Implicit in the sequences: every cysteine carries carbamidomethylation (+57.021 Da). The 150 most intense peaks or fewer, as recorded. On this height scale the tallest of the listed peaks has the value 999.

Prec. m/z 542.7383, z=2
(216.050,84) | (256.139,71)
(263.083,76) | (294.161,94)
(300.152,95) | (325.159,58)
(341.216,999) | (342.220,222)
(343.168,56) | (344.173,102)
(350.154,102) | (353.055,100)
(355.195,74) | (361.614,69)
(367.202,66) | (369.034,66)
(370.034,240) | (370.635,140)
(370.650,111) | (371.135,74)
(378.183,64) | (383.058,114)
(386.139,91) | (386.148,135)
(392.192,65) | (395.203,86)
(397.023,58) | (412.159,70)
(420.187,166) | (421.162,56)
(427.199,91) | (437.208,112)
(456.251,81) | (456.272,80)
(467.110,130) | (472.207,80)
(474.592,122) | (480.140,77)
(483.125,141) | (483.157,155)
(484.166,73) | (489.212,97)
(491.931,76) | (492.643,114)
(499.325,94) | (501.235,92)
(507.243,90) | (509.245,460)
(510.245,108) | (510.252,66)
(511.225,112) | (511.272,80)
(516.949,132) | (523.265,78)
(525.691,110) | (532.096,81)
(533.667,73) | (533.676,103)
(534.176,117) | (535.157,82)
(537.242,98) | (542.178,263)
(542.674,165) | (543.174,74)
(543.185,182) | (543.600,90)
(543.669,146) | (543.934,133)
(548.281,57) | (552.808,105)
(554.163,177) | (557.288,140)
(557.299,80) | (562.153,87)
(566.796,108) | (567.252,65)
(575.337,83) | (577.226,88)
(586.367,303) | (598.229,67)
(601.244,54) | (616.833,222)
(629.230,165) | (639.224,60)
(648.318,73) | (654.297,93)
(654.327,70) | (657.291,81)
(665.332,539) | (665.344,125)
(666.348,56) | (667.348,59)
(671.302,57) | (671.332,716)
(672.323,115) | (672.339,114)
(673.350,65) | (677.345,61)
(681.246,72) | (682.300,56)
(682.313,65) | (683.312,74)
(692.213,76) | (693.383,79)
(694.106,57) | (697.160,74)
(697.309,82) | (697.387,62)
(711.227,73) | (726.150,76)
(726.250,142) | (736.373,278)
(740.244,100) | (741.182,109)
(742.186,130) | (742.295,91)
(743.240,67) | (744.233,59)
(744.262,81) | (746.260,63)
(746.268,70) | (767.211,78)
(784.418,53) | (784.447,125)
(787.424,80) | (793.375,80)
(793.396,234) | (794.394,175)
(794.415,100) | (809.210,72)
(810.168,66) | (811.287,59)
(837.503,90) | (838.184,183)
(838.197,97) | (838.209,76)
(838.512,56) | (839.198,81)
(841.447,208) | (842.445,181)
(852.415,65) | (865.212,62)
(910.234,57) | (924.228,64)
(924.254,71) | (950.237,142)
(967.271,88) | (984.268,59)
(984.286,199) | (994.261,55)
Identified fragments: 341.216 (y3 +PPK) | 456.251 (y4 +D) | 557.288 (y5 +T) | 671.332 (y6 +N) | 784.418 (y7 +I) | 841.447 (y8 +G) | 629.230 (b5) | 744.262 (b6 +D) | 654.297 (y6-NH3) | 726.250 (b6-H2O) | 386.148 (a3) | 342.220 (y3 13C) | 672.339 (y6 13C) | 842.445 (y8 13C)
Match: Y[+79.9663]GINTDPPK
Probability: 99%
Modified residues: phosphorylation on Y1
Theoretical neutral mass: 1083.4638 Da
Share of listed intensity explained: 19%
Backbone bonds with an ion: 6 of 8
Source protein: Splicing factor 3B subunit 6 (SF3B6, Q9Y3B4)
Protein's organism: Homo sapiens
Residues whose order the peaks leave open: P7-K9

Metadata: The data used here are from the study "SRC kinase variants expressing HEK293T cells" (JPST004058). Organism of origin: Homo sapiens. Sample details: strain: HEK293T; material: cell lysate; extract: TiO2 phosphopeptide enrichment. Proteins were cut into peptides with trypsin.